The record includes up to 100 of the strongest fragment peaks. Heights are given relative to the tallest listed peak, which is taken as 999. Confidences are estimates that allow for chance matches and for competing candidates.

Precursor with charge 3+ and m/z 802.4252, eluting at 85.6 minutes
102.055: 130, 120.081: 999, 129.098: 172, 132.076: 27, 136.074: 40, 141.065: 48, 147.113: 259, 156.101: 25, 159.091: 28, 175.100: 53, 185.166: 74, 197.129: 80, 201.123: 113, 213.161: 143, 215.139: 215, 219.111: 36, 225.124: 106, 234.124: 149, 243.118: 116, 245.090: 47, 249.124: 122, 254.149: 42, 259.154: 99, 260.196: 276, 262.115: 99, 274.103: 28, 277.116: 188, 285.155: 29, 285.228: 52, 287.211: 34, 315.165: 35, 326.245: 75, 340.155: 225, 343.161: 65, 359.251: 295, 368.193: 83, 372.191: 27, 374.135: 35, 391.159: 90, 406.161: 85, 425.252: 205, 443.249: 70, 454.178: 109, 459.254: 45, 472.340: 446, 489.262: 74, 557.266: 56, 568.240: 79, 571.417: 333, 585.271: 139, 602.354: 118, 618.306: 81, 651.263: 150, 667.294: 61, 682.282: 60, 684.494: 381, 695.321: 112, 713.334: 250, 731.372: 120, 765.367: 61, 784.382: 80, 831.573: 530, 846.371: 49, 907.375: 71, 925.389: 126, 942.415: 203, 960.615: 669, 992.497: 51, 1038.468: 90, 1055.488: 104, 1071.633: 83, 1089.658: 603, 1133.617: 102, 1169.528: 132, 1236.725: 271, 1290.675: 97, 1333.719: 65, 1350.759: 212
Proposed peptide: ELDINQDGGINFEEFLVLVIK
How sure: 0.99
Precursor mass error: +0.5 ppm
Share of listed intensity explained: 63%
Bonds covered: 11 of 20
Order not shown by the fragments: E1-Q6, D7-G9, V17-V19
Labelled peaks: 102.055 [a1], 120.081 [imm F], 147.113 [y1], 185.166 [int. LV-28], 213.161 [int. LV], 215.139 [a2], 225.124 [b2-18], 249.124 [int. FE-28], 260.196 [y2], 277.116 [int. FE], 285.155 [int. GIN], 326.245 [int. LVL], 340.155 [b3-18], 343.161 [int. DIN], 391.159 [int. NFE], 406.161 [int. FEE], 571.417 [y5], 684.494 [y6], 713.334 [b6], 831.573 [y7], 925.389 [b9-17], 942.415 [b9], 960.615 [y8], 1038.468 [b10-17], 1055.488 [b10], 1071.633 [y9-18], 1089.658 [y9], 1169.528 [b11], 1236.725 [y10], 1333.719 [y11-17], 1350.759 [y11]

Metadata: Digestion enzyme: trypsin.